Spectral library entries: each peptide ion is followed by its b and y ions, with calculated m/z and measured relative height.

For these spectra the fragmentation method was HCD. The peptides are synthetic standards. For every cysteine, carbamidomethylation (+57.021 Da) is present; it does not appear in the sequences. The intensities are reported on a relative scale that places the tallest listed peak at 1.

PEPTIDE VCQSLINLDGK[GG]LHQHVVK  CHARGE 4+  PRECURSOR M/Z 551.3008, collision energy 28
    147.11  0.10 [y1]
    173.13  0.02 [y3^2]
    246.18  0.07 [y2]
    260.11  0.09 [b2]
    388.16  0.04 [b3]
    463.27  0.03 [y11^3]
    475.20  0.17 [b4]
    482.31  0.05 [y4]
    501.28  0.04 [y12^3]
    538.97  0.04 [y13^3]
    580.34  0.30 [y9^2]
    588.28  0.36 [b5]
    610.37  0.06 [y5]
    637.85  0.67 [y10^2]
    694.39  0.46 [y11^2]
    701.37  0.12 [b6]
    701.71  0.04 [y17^3]
    747.43  0.10 [y6]
    751.42  1.00 [y12^2]
    807.96  0.14 [y13^2]
    815.41  0.09 [b7]
    860.51  0.04 [y7]
    908.02  0.05 [y15^2]

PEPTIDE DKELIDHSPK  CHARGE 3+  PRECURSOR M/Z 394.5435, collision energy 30
    147.11  0.56 [y1]
    234.63  0.54 [y4^2]
    244.13  0.40 [b2]
    244.17  0.93 [y2]
    292.15  0.28 [y5^2]
    331.20  0.89 [y3]
    348.69  0.36 [y6^2]
    373.17  0.72 [b3]
    405.23  0.55 [y7^2]
    426.22  0.38 [b7^2]
    468.26  0.80 [y4]
    469.75  0.47 [y8^2]
    486.26  0.98 [b4]
    583.28  1.00 [y5]
    599.34  0.16 [b5]
    696.37  0.63 [y6]
    714.37  0.15 [b6]

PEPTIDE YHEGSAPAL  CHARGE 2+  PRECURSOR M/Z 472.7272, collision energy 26
    132.10  0.46 [y1]
    203.14  0.06 [y2]
    300.19  0.46 [y3]
    301.13  0.11 [b2]
    323.14  0.02 [b6^2]
    371.23  0.02 [y4]
    371.66  0.35 [b7^2]
    407.18  0.06 [b8^2]
    430.17  0.05 [b3]
    487.19  0.02 [b4]
    574.23  0.05 [b5]
    645.26  1.00 [b6]
    742.32  0.05 [b7]
    813.35  0.72 [b8]

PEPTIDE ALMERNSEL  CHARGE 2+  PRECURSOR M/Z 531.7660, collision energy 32
    132.10  0.15 [y1]
    185.13  0.25 [b2]
    601.31  0.04 [b5]
    618.32  0.07 [y5]
    715.36  0.04 [b6]
    747.36  0.31 [y6]
    802.39  0.08 [b7]
    878.40  1.00 [y7]
    931.43  0.22 [b8]
    991.49  0.03 [y8]

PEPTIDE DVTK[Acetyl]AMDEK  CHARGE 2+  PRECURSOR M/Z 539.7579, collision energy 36
    147.11  0.22 [y1]
    215.10  0.45 [b2]
    276.16  0.48 [y2]
    316.15  0.05 [b3]
    382.19  0.04 [y6^2]
    391.18  0.34 [y3]
    432.71  0.07 [y7^2]
    522.22  0.38 [y4]
    557.29  0.02 [b5]
    593.26  1.00 [y5]
    763.37  0.44 [y6]
    864.41  0.78 [y7]

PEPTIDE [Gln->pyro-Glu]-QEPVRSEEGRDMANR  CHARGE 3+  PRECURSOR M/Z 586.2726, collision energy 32
    175.12  0.25 [y1]
    241.08  0.06 [b2]
    289.16  0.04 [y2]
    338.13  0.05 [b3]
    360.20  0.07 [y3]
    410.20  1.00 [y7^2]
    474.72  0.40 [y8^2]
    491.24  0.19 [y4]
    539.24  0.04 [y9^2]
    576.28  0.15 [b10^2]
    582.76  0.21 [y10^2]
    593.30  0.06 [b5]
    606.27  0.17 [y5]
    633.79  0.26 [b11^2]
    680.34  0.04 [b6]
    699.31  0.05 [b12^2]
    734.83  0.12 [b13^2]
    791.85  0.34 [b14^2]
    809.38  0.22 [b7]
    938.42  0.34 [b8]

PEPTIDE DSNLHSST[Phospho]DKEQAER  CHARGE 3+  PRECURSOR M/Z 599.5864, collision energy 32
    175.12  0.12 [y1]
    203.07  0.08 [b2]
    304.16  0.08 [y2]
    317.11  0.24 [b3]
    375.20  0.21 [y3]
    380.70  0.21 [y6^2]
    430.19  0.05 [b4]
    438.21  0.12 [y7^2]
    503.26  0.43 [y4]
    567.25  1.00 [b5]
    572.24  0.04 [y9^2]
    615.75  0.10 [y10^2]
    632.30  0.57 [y5]
    654.28  0.15 [b6]
    684.28  0.16 [y11^2]
    740.83  0.09 [y12^2]
    741.32  0.10 [b7]
    760.39  0.08 [y6]
    875.42  0.06 [y7]

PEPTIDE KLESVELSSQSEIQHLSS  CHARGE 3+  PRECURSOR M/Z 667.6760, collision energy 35
    106.05  0.29 [y1]
    193.08  0.18 [y2]
    242.19  0.12 [b2]
    343.69  0.06 [b6^2]
    371.23  0.10 [b3]
    407.21  0.12 [y7^2]
    443.22  0.43 [y4]
    443.75  0.05 [b8^2]
    458.26  0.12 [b4]
    557.33  0.35 [b5]
    558.27  0.06 [y10^2]
    571.28  0.16 [y5]
    684.37  0.16 [y6]
    686.37  1.00 [b6]
    799.46  0.47 [b7]
    813.41  0.13 [y7]
    886.49  0.21 [b8]
    900.44  0.30 [y8]
    973.52  0.09 [b9]